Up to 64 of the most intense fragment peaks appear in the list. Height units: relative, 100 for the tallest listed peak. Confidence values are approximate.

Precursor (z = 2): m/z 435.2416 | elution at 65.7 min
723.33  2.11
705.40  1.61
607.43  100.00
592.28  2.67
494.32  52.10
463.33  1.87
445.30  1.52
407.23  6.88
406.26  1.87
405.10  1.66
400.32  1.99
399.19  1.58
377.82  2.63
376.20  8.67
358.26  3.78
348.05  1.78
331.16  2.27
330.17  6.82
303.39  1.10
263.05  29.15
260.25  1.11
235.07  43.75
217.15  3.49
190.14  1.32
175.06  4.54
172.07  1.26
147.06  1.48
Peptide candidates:
1. DFISFIK (prob. 99%)
PTMs: none | Calculated monoisotopic mass: 868.4695 Da | Precursor mass error: -0.9 ppm | Explained intensity: 88% | Cleavages seen: 5 of 6 | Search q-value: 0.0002 | Measured neutral mass: 868.469 Da | Residues whose order the peaks leave open: F5-I6
Matched peaks: 147.06 (y1), 235.07 (a2), 263.05 (b2), 358.26 (b3-H2O), 376.20 (b3), 377.82 (y6++), 407.23 (y3), 494.32 (y4), 592.28 (b5-H2O), 607.43 (y5), 723.33 (b6)

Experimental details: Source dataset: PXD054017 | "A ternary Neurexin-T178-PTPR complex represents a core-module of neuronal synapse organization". Species listed for the study: Mus musculus and Rattus norvegicus. Conditions of this sample: material: brain membrane fraction; treatment: affinity purification with anti-NRX1A; method: Orbitrap Elite, CID top10. Proteolysis was carried out with trypsin. Tandem mass spectra were obtained by CID. Fragments were measured at unit resolution, so match them within 0.5 m/z.